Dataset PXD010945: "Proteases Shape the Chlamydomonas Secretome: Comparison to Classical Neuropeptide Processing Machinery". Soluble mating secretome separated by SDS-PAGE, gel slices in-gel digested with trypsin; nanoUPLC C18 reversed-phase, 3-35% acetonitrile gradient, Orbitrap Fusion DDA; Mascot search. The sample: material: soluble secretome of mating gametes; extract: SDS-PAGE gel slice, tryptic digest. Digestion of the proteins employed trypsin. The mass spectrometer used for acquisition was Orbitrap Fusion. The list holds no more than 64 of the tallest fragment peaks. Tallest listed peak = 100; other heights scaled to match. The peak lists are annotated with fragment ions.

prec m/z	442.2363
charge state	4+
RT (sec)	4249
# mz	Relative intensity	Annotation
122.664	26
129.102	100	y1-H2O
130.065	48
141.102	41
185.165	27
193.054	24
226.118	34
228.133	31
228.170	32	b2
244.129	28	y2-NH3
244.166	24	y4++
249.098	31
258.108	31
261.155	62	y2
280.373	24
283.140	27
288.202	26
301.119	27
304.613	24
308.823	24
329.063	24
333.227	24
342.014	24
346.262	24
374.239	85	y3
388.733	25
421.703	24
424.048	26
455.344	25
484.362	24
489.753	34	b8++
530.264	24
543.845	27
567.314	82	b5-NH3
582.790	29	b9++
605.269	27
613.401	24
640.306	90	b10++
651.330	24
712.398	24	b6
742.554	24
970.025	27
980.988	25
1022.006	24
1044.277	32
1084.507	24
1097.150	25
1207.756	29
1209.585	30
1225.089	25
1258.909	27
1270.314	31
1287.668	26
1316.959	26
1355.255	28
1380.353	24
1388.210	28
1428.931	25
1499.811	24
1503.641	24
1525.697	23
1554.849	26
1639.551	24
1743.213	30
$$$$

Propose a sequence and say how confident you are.
#1 KVQEVQHEWDLLNK (prob. 99%)